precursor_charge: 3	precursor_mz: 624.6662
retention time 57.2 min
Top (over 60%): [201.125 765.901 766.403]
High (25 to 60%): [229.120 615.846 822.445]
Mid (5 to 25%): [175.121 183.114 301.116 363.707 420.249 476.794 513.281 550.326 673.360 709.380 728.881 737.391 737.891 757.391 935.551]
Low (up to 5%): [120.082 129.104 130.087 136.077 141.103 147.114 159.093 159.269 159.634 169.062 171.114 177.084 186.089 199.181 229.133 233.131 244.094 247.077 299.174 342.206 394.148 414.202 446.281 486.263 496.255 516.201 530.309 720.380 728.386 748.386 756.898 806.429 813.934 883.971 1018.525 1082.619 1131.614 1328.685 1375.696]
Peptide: DLLGQDMFLLGRPGPSR
P(correct): 99%
Modified residues: none
Calculated monoisotopic mass: 1870.9724 Da
Backbone bonds with an ion: 11 of 16
Source protein: von Willebrand factor A domain-containing protein 8 (LOC113501696, A0A7E5WDE9)
Protein's organism: Trichoplusia ni
Precursor neutral mass: 1870.977 Da
Order not fixed by the main ion series: D1-L2, G11-R12, P13-S16
Ions assigned: 120.082 = imm(F) | 171.114 = int LG | 175.121 = y1 | 186.089 = int GQ | 201.125 = a2 | 229.120 = b2 | 244.094 = int QD | 247.077 = int DM | 299.174 = int LGQ | 301.116 = int GQD | 342.206 = b3 | 363.707 = y7^2 | 394.148 = int DMF | 414.202 = int LGQD | 420.249 = y8^2 | 476.794 = y9^2 | 496.255 = y5-NH3 | 513.281 = y5 | 550.326 = y10^2 | 615.846 = y11^2 | 673.360 = y12^2 | 709.380 = y7-NH3 | 720.380 = b13-NH3^2 | 728.386 = y13-H2O^2 | 737.391 = y13^2 | 737.891 = y13^2 M+1 | 756.898 = y14-H2O^2 | 765.901 = y14^2 | 766.403 = y14^2 M+1 | 813.934 = y15-NH3^2 | 822.445 = y15^2 | 935.551 = y9-NH3 | 1082.619 = y10-NH3 | 1328.685 = y12-NH3

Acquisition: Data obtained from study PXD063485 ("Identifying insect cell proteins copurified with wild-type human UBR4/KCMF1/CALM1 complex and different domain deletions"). The sample was sourced from Trichoplusia ni. Sample conditions: strain: High Five cells; material: purified recombinant human UBR4/KCMF1/CALM1 complex with copurified insect proteins; extract: HisTrap affinity and size-exclusion purification. The proteins underwent trypsin digestion. Peptides were fragmented with HCD and the spectra were recorded on Orbitrap Exploris 480.